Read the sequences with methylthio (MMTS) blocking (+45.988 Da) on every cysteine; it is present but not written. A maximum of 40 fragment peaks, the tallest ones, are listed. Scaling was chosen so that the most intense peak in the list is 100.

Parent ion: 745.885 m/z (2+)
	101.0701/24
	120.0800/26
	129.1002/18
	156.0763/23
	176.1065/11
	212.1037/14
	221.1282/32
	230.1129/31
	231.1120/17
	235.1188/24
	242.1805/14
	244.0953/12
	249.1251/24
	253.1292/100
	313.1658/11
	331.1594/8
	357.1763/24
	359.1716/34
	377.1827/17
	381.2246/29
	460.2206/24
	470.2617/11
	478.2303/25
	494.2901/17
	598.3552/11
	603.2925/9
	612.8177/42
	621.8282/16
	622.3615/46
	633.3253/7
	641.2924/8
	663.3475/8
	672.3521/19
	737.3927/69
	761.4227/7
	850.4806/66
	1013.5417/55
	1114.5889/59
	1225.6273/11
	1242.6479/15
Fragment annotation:
imm. Q	101.0701
imm. F	120.0800
y1	156.0763
int TQ-H2O	212.1037
a2	221.1282
int TQ	230.1129
b2-H2O	231.1120
y2-H2O	235.1188
int DGA	244.0953
b2	249.1251
y2	253.1292
int TQT	331.1594
int LDGA	357.1763
b3-H2O	359.1716
b3	377.1827
y3	381.2246
b4-H2O	460.2206
b4	478.2303
y11-H2O++	612.8177
y11++	621.8282
y6	622.3615
b5	641.2924
y12-H2O++	663.3475
y12++	672.3521
y7	737.3927
y8	850.4806
y9	1013.5417
y10	1114.5889
y11-NH3	1225.6273
y11	1242.6479
Proposed sequence: FTQTYLDGALKPH (very high, 99%)
Elemental formula: C69H103N17O20
Calculated mass: 1489.7565 Da
Share of listed intensity explained: 89%
Backbone bonds with an ion: 10 of 12
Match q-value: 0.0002
From protein: protein disulfide-isomerase (HPBE_LOCUS6202, A0A183FHF8)
Location: 378-390
Protein's organism: Heligmosomoides polygyrus
Precursor neutral mass: 1489.755 Da
Order not fixed by the main ion series: G8-L10

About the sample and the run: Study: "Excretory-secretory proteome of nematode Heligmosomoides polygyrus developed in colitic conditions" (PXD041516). Origin (species): Heligmosomoides polygyrus bakeri. Protease used: trypsin. The mass spectrometer used for acquisition was LTQ Orbitrap Elite.